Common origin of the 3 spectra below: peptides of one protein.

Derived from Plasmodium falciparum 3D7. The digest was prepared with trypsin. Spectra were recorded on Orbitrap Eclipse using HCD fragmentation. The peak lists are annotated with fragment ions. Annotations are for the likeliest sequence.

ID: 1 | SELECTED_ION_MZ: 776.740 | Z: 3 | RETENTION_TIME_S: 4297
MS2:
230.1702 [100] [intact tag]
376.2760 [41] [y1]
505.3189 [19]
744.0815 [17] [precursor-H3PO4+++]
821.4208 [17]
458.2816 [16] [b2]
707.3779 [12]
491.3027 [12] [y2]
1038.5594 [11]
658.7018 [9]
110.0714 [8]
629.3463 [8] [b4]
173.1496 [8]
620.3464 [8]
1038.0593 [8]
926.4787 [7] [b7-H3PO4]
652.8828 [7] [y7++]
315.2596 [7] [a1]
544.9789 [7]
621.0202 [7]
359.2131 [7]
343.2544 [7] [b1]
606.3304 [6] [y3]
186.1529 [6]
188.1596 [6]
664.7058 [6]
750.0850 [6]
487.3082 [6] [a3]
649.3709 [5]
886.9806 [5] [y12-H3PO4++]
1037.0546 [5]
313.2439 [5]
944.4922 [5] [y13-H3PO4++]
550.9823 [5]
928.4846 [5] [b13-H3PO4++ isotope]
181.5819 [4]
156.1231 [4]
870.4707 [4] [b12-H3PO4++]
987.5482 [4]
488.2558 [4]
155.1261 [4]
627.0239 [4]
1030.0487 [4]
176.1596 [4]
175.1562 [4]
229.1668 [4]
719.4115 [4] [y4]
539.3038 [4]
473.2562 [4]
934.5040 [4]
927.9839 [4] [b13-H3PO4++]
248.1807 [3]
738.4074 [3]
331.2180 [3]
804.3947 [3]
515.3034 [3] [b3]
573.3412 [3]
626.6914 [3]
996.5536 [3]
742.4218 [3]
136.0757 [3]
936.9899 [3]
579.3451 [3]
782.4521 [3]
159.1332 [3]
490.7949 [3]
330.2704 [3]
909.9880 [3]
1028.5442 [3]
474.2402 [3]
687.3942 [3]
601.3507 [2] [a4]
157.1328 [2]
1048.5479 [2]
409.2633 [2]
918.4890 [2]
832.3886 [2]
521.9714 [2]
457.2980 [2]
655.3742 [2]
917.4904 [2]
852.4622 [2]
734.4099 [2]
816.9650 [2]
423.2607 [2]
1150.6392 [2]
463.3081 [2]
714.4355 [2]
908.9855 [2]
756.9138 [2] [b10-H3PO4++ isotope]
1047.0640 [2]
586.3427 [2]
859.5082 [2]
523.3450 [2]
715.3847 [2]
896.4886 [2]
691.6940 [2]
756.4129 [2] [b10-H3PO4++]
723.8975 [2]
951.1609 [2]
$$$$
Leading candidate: (+229.16)-IDGNIS(+79.97)DNNK(+229.16)IDDK(+229.16)
ID confidence: secure

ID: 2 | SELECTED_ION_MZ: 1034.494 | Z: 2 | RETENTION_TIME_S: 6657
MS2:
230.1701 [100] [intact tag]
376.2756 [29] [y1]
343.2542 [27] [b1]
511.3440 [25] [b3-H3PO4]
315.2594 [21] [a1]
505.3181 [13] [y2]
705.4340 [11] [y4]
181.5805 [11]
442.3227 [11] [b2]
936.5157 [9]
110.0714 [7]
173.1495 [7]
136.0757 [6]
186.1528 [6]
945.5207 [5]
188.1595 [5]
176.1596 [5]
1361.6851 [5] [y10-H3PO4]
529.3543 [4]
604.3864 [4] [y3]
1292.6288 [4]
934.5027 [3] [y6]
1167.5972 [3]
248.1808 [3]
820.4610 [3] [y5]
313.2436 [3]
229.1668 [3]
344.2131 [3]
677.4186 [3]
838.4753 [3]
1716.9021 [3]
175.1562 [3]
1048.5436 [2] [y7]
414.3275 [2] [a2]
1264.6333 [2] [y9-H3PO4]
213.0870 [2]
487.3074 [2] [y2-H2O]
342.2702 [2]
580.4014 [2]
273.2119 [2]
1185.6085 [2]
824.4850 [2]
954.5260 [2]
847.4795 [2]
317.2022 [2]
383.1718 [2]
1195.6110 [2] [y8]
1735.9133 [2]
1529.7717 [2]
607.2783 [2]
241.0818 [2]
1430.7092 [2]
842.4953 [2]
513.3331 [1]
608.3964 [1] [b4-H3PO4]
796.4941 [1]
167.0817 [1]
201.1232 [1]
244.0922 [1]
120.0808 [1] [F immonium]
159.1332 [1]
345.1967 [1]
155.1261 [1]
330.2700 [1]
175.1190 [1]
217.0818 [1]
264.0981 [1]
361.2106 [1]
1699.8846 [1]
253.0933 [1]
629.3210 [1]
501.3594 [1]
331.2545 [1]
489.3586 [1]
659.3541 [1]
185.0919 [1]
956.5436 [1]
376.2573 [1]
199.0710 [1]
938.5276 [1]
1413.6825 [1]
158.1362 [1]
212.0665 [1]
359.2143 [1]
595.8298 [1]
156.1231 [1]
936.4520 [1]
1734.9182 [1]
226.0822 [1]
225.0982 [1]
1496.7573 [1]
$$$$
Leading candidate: (+229.16)-IVS(+79.97)PS(+79.97)FNNDTVEK(+229.16)
ID confidence: secure

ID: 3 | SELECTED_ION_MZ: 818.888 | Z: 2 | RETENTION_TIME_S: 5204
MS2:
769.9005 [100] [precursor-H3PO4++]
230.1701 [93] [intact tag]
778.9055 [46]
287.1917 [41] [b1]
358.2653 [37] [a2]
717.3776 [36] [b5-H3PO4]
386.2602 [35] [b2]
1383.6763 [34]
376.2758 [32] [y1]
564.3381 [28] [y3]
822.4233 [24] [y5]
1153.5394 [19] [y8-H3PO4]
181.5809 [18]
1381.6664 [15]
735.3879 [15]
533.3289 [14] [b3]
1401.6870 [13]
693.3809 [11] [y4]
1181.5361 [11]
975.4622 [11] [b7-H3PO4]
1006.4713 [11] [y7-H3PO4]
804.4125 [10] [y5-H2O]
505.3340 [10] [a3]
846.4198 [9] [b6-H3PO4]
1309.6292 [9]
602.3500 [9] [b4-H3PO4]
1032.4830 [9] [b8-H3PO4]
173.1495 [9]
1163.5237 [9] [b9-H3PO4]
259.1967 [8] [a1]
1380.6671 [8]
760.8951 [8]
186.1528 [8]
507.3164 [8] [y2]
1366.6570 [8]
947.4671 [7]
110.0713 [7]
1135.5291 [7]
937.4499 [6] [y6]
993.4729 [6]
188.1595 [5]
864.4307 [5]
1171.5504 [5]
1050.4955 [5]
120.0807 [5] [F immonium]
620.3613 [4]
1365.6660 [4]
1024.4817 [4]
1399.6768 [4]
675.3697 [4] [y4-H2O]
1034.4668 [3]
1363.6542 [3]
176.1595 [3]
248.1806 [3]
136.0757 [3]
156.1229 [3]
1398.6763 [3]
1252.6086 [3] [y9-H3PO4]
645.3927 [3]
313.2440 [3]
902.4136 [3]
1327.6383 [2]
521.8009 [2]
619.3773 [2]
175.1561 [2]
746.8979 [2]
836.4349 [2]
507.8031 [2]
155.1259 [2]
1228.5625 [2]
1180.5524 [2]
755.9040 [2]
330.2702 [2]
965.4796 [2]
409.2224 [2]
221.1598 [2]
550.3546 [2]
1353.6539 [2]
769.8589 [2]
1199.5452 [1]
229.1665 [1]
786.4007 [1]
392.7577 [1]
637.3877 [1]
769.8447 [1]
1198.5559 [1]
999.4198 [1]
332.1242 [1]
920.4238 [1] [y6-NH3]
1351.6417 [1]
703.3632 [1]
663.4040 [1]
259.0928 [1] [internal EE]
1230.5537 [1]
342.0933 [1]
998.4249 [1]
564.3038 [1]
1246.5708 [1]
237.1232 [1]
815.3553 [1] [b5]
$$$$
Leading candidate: (+229.16)-GVFS(+79.97)DEEGMK(+229.16)
ID confidence: secure

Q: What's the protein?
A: Histone-lysine N-methyltransferase, H3 lysine-4 specific (PF3D7_1221000, Q8I5K3).